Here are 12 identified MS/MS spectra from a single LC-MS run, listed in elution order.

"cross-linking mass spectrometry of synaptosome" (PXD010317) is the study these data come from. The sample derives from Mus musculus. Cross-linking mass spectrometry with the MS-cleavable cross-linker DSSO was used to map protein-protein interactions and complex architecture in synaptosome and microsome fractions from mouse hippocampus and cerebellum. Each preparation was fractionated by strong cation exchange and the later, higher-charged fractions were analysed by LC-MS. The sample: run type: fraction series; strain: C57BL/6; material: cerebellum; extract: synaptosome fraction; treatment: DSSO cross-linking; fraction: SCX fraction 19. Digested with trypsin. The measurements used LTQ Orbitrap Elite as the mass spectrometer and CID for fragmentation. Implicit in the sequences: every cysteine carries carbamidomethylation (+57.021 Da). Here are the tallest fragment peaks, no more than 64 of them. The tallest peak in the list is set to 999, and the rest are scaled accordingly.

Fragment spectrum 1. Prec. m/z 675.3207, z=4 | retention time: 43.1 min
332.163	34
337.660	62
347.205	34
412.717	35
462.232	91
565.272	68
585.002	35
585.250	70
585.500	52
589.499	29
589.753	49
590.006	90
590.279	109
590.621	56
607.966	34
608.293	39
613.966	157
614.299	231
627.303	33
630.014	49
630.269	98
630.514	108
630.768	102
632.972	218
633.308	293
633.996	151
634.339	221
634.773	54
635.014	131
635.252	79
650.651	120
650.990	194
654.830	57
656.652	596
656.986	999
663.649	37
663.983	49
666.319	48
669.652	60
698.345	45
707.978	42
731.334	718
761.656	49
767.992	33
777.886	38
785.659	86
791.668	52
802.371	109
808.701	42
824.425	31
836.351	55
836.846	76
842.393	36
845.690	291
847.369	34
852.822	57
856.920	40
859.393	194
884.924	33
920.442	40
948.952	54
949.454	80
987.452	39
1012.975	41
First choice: RVACSHIPAGSTASGTSAGAGAGPDDATR (0.90)
Cleavages seen: 11 of 28
Marked peaks: 347.205 [y3]; 462.232 [y4]; 337.660 [y6 2+]; 731.334 [y7]; 802.371 [y8]; 859.393 [y9]; 987.452 [y11]; 824.425 [b7]; 412.717 [b7 2+]; 654.830 [b13 2+]; 698.345 [b14 2+]; 884.924 [b19 2+]; 920.442 [b20 2+]; 613.966 [b20 3+]; 948.952 [b21 2+]; 632.972 [b21 3+]; 656.652 [b22 3+]; 614.299 [b20 3+ iso1]; 633.308 [b21 3+ iso1]; 656.986 [b22 3+ iso1]; 949.454 [b21 2+ iso1]

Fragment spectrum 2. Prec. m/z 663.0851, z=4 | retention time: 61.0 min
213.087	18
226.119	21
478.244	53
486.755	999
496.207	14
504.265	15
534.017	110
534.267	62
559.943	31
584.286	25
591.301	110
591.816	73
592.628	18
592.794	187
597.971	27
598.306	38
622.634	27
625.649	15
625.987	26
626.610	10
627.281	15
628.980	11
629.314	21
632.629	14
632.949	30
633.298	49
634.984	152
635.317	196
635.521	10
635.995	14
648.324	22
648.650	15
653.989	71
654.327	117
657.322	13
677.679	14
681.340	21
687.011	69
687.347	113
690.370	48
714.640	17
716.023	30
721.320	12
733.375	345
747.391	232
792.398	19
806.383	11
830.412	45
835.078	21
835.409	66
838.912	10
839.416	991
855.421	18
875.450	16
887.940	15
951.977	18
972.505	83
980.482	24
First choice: KLEGNRQEQVPGEPDPQGVSEVEK (0.90)
Cleavages seen: 10 of 23
Marked peaks: 504.265 [y4]; 591.301 [y5]; 690.370 [y6]; 747.391 [y7]; 875.450 [y8]; 972.505 [y9]; 486.755 [y9 2+]; 592.794 [y11 2+]; 657.322 [y12 2+]; 591.816 [b10 2+]; 733.375 [b13 2+]; 839.416 [b15 2+]; 559.943 [b15 3+]; 887.940 [b16 2+]; 951.977 [b17 2+]; 634.984 [b17 3+]; 980.482 [b18 2+]; 653.989 [b18 3+]; 687.011 [b19 3+]; 716.023 [b20 3+]; 835.078 [b23 3+]; 584.286 [y11-NH3 2+]; 838.912 [y16-H2O 2+]; 830.412 [b15-H2O 2+]; 213.087 [int. PD]; 226.119 [int. PQ]; 496.207 [int. PGEPD]; 635.317 [b17 3+ iso1]; 654.327 [b18 3+ iso1]; 687.347 [b19 3+ iso1]

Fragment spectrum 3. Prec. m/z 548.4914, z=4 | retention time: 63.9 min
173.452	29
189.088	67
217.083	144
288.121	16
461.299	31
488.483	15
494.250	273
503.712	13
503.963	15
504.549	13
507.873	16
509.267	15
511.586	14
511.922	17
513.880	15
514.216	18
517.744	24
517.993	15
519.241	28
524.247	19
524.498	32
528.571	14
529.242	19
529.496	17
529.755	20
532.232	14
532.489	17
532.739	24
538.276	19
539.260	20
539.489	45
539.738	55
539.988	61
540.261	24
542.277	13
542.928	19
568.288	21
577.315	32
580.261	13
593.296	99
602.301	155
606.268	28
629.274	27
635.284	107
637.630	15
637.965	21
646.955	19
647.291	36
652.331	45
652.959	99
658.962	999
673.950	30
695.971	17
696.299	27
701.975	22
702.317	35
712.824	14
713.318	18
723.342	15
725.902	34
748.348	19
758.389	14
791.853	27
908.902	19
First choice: SEASSFSASHHM[Oxidation]TYFEASAK (0.90)
Cleavages seen: 8 of 19
Marked peaks: 652.331 [y6]; 712.824 [y12 2+]; 748.348 [y13 2+]; 791.853 [y14 2+]; 908.902 [y16 2+]; 606.268 [y16 3+]; 635.284 [y17 3+]; 658.962 [y18 3+]; 701.975 [y19 3+]; 217.083 [b2]; 288.121 [b3]; 513.880 [b14 3+]; 189.088 [a2]; 532.489 [precursor-CH4SO 4+]; 514.216 [b14 3+ iso1]; 532.739 [precursor-CH4SO 4+ iso1]

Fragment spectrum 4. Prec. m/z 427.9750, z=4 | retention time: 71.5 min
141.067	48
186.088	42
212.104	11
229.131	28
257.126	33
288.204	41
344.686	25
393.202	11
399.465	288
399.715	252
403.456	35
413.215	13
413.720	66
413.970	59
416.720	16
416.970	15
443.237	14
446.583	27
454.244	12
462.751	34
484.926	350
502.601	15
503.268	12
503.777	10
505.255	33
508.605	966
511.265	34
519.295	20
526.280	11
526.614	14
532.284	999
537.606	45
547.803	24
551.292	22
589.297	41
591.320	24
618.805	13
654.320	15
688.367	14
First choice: GGAADRSGLVHVGDELR (0.99)
Cleavages seen: 13 of 16
Marked peaks: 288.204 [y2]; 589.297 [y5]; 688.367 [y6]; 344.686 [y6 2+]; 413.215 [y7 2+]; 462.751 [y8 2+]; 519.295 [y9 2+]; 547.803 [y10 2+]; 591.320 [y11 2+]; 446.583 [y12 3+]; 484.926 [y13 3+]; 508.605 [y14 3+]; 532.284 [y15 3+]; 399.465 [y15 4+]; 551.292 [y16 3+]; 413.720 [y16 4+]; 186.088 [b3]; 257.126 [b4]; 393.202 [b9 2+]; 511.265 [b11 2+]; 229.131 [a4]; 399.715 [y15 4+ iso1]; 413.970 [y16 4+ iso1]

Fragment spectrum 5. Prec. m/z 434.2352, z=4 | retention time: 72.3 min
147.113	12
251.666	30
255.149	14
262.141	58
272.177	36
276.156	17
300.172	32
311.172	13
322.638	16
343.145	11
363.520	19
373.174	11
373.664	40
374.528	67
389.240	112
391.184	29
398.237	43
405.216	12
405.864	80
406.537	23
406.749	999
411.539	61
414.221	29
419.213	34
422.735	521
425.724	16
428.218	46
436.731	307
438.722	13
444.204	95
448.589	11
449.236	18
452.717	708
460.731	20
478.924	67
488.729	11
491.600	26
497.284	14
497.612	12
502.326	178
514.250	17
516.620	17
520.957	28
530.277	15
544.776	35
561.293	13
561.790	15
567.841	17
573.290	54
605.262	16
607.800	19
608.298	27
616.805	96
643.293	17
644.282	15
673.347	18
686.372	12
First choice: KGESM[Oxidation]ALNEKQILEK (0.90)
Cleavages seen: 5 of 14
Marked peaks: 147.113 [y1]; 276.156 [y2]; 389.240 [y3]; 502.326 [y4]; 251.666 [y4 2+]; 488.729 [b9 2+]; 616.805 [b11 2+]; 411.539 [b11 3+]; 673.347 [b12 2+]; 449.236 [b12 3+]; 607.800 [b11-H2O 2+]; 608.298 [b11-NH3 2+]

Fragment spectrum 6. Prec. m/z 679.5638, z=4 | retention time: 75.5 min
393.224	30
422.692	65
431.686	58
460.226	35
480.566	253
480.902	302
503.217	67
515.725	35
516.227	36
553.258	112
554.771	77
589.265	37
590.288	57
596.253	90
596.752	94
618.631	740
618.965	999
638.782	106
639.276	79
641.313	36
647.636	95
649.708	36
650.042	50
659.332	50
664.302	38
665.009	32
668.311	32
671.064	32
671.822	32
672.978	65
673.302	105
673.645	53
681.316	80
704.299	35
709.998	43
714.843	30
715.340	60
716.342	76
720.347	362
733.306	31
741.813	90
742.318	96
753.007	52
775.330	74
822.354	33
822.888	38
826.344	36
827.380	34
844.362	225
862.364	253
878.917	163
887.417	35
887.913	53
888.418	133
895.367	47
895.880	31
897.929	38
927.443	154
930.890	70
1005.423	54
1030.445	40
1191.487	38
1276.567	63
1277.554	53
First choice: MSAAVEDASPPGYPYAGPSPSAHHYR (0.90)
Cleavages seen: 10 of 25
Marked peaks: 554.771 [y10 2+]; 590.288 [y11 2+]; 671.822 [y12 2+]; 720.347 [y13 2+]; 480.566 [y13 3+]; 878.917 [y16 2+]; 927.443 [y17 2+]; 618.631 [y17 3+]; 647.636 [y18 3+]; 460.226 [b5]; 589.265 [b6]; 704.299 [b7]; 775.330 [b8]; 862.364 [b9]; 1276.567 [b13]; 844.362 [b9-H2O]; 480.902 [y13 3+ iso1]; 618.965 [y17 3+ iso1]

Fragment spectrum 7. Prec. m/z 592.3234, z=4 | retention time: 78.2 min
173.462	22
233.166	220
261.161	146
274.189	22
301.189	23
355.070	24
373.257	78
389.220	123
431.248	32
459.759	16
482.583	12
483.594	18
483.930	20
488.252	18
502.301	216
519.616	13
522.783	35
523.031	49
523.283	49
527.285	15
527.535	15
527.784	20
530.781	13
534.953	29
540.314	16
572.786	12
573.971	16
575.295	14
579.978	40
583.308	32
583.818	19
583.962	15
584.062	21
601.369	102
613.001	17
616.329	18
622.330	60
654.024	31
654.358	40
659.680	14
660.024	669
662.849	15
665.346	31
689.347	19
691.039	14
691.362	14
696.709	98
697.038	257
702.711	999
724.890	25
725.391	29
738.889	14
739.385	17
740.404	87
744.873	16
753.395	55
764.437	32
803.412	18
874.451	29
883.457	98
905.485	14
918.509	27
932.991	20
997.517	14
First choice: FLQPGSQRKPPPDGPYVEVVR (0.99)
Cleavages seen: 11 of 20
Marked peaks: 274.189 [y2]; 373.257 [y3]; 502.301 [y4]; 601.369 [y5]; 301.189 [y5 2+]; 764.437 [y6]; 431.248 [y7 2+]; 918.509 [y8]; 459.759 [y8 2+]; 662.849 [y12 2+]; 660.024 [y18 3+]; 702.711 [y19 3+]; 527.285 [y19 4+]; 740.404 [y20 3+]; 261.161 [b2]; 389.220 [b3]; 724.890 [b13 2+]; 483.594 [b13 3+]; 753.395 [b14 2+]; 534.953 [b15 3+]; 883.457 [b16 2+]; 932.991 [b17 2+]; 622.330 [b17 3+]; 997.517 [b18 2+]; 665.346 [b18 3+]; 874.451 [b16-H2O 2+]; 233.166 [a2]; 483.930 [b13 3+ iso1]; 527.535 [y19 4+ iso1]; 527.784 [y19 4+ iso2]; 725.391 [b13 2+ iso1]

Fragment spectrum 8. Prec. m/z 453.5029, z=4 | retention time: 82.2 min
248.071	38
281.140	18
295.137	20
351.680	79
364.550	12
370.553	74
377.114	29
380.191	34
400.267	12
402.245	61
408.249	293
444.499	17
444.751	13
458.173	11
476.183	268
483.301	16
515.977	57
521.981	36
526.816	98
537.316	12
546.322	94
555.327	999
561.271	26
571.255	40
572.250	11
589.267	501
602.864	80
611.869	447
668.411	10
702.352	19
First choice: SCEVIIGSTHILTPRK (0.99)
Cleavages seen: 8 of 15
Marked peaks: 400.267 [y3]; 483.301 [y8 2+]; 526.816 [y9 2+]; 555.327 [y10 2+]; 370.553 [y10 3+]; 611.869 [y11 2+]; 408.249 [y11 3+]; 668.411 [y12 2+]; 521.981 [y14 3+]; 248.071 [b2]; 377.114 [b3]; 476.183 [b4]; 589.267 [b5]; 702.352 [b6]; 546.322 [y10-H2O 2+]; 602.864 [y11-H2O 2+]; 458.173 [b4-H2O]; 571.255 [b5-H2O]; 561.271 [a5]

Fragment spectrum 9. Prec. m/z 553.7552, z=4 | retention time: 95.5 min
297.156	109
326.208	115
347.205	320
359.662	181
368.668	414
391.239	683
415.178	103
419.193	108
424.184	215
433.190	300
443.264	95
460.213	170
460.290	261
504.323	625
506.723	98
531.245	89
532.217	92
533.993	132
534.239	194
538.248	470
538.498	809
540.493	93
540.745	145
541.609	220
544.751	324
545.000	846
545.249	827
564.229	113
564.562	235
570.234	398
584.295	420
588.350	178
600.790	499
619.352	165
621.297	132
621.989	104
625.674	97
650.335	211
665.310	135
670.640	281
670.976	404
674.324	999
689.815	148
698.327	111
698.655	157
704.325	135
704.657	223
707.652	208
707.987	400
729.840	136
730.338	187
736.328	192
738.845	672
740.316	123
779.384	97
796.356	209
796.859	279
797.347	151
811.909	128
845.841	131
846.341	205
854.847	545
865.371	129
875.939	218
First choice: TTRDFDEFTHDNNDIMLK (0.99)
Cleavages seen: 10 of 17
Marked peaks: 391.239 [y3]; 504.323 [y4]; 619.352 [y5]; 600.790 [y10 2+]; 674.324 [y11 2+]; 738.845 [y12 2+]; 796.356 [y13 2+]; 531.245 [y13 3+]; 670.640 [y16 3+]; 704.325 [y17 3+]; 621.297 [b5]; 736.328 [b6]; 368.668 [b6 2+]; 865.371 [b7]; 433.190 [b7 2+]; 506.723 [b8 2+]; 740.316 [b12 2+]; 854.847 [b14 2+]; 570.234 [b14 3+]; 729.840 [y12-H2O 2+]; 730.338 [y12-NH3 2+]; 359.662 [b6-H2O 2+]; 424.184 [b7-H2O 2+]; 845.841 [b14-H2O 2+]; 846.341 [b14-NH3 2+]; 670.976 [y16 3+ iso1]; 704.657 [y17 3+ iso1]; 796.859 [y13 2+ iso1]

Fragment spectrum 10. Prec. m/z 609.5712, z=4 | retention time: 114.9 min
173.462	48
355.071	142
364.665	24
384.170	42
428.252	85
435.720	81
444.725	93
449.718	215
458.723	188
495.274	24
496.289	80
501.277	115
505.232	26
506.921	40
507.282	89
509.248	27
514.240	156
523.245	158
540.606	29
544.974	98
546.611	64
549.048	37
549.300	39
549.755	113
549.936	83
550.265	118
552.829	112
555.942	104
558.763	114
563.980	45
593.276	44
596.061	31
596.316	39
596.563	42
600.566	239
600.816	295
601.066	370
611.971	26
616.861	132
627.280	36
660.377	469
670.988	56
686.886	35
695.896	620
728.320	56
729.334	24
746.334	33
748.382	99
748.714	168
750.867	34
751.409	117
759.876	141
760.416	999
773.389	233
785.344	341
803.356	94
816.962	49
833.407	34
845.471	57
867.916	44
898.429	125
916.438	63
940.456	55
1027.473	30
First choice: ETREETGIEASQLTIIEGFRR (0.90)
Cleavages seen: 8 of 20
Marked peaks: 496.289 [y8 2+]; 552.829 [y9 2+]; 616.861 [y10 2+]; 660.377 [y11 2+]; 695.896 [y12 2+]; 760.416 [y13 2+]; 507.282 [y13 3+]; 816.962 [y14 2+]; 544.974 [y14 3+]; 845.471 [y15 2+]; 563.980 [y15 3+]; 746.334 [b6]; 803.356 [b7]; 916.438 [b8]; 458.723 [b8 2+]; 523.245 [b9 2+]; 558.763 [b10 2+]; 686.886 [y12-H2O 2+]; 751.409 [y13-H2O 2+]; 627.280 [b5-H2O]; 728.320 [b6-H2O]; 364.665 [b6-H2O 2+]; 785.344 [b7-H2O]; 898.429 [b8-H2O]; 449.718 [b8-H2O 2+]; 1027.473 [b9-H2O]; 514.240 [b9-H2O 2+]; 549.755 [b10-H2O 2+]; 593.276 [b11-H2O 2+]

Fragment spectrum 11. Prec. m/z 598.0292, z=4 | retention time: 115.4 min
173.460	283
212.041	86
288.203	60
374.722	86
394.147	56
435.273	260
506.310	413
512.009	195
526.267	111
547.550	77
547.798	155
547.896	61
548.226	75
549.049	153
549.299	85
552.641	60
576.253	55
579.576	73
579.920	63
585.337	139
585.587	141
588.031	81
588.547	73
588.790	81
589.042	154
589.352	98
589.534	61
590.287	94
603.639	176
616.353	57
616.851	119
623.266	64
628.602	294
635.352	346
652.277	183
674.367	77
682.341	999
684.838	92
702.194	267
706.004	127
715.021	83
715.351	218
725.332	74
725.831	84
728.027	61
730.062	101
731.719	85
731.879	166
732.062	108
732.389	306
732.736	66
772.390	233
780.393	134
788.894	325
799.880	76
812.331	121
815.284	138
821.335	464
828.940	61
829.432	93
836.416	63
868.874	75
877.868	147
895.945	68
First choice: ECDHSNNERLEGAEIEAFLR (0.90)
Cleavages seen: 5 of 19
Marked peaks: 288.203 [y2]; 435.273 [y3]; 506.310 [y4]; 635.352 [y5]; 374.722 [y6 2+]; 821.335 [b14 2+]; 547.896 [b14 3+]; 877.868 [b15 2+]; 585.587 [b15 3+]; 628.602 [b16 3+]; 652.277 [b17 3+]; 812.331 [b14-H2O 2+]; 868.874 [b15-H2O 2+]; 548.226 [b14 3+ iso1]

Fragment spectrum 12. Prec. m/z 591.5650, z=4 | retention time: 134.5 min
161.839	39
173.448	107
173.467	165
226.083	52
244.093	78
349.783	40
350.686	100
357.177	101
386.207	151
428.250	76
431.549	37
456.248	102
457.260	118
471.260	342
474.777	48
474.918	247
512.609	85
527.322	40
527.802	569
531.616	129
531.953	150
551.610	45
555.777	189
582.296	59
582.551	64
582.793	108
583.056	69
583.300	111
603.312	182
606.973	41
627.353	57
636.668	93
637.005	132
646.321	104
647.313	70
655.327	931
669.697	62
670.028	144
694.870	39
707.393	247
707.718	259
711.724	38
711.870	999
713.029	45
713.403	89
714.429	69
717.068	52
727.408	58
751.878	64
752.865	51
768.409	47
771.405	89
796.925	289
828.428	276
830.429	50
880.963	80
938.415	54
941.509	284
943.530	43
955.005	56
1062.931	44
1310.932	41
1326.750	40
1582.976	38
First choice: NEIVFPAGILQAPFYAHNHPK (0.90)
Cleavages seen: 9 of 20
Marked peaks: 555.777 [y9 2+]; 655.327 [y11 2+]; 711.870 [y12 2+]; 474.918 [y12 3+]; 768.409 [y13 2+]; 512.609 [y13 3+]; 796.925 [y14 2+]; 531.616 [y14 3+]; 880.963 [y16 2+]; 636.668 [y17 3+]; 669.697 [y18 3+]; 707.393 [y19 3+]; 244.093 [b2]; 357.177 [b3]; 456.248 [b4]; 603.312 [b5]; 771.405 [b7]; 828.428 [b8]; 941.509 [b9]; 582.793 [y10-NH3 2+]; 226.083 [b2-H2O]; 428.250 [a4]; 531.953 [y14 3+ iso1]; 583.300 [y10-NH3 2+ iso1]; 637.005 [y17 3+ iso1]; 670.028 [y18 3+ iso1]